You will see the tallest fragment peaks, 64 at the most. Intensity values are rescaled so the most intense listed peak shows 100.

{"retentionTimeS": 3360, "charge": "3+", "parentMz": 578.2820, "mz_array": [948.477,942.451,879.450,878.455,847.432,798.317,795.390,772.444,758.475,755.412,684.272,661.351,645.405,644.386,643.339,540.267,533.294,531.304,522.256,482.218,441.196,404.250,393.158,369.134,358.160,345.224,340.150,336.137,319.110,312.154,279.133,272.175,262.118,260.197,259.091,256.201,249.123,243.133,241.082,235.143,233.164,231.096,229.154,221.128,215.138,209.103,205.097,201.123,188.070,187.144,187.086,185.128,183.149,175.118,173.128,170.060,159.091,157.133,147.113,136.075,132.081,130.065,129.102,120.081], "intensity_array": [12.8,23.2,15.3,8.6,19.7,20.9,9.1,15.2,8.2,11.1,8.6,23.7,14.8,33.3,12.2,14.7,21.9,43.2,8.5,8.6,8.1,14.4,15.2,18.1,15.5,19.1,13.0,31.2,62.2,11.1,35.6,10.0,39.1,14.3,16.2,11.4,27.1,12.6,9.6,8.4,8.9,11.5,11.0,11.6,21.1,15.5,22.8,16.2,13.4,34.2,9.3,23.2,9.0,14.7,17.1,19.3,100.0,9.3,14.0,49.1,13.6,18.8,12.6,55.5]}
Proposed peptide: AHC(+57.02)ISDNYQLWLGR (confident, 99%)
Modified residues: carbamidomethylation on C3
Chemical formula: C76H113N23O22S
Calculated mass: 1731.8151 Da
Share of listed intensity explained: 28%
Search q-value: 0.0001
Protein match: Kallikrein-1 (KLK1, P06870)
Taxon: Homo sapiens
Measured neutral mass: 1731.824 Da
Order taken from the database: A1-H2, S5-D6, L12-G13
What each peak is: immonium W = 159.09 | immonium Y = 136.08 | y4 = 531.30 | y5 = 644.39 | b7 = 798.32 | y3 = 345.22 | b3 = 369.13 | b2 = 209.10 | y6 = 772.44 | y1 = 175.12 | y6-NH3 = 755.41 | b6 = 684.27 | b4 = 482.22

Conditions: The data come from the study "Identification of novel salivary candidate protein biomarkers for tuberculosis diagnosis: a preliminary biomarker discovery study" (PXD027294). The origin of the sample is Homo sapiens. The sample: material: saliva. Protease for the digest: trypsin. The peptide ions were fragmented by HCD; the mass spectrometer was Q Exactive.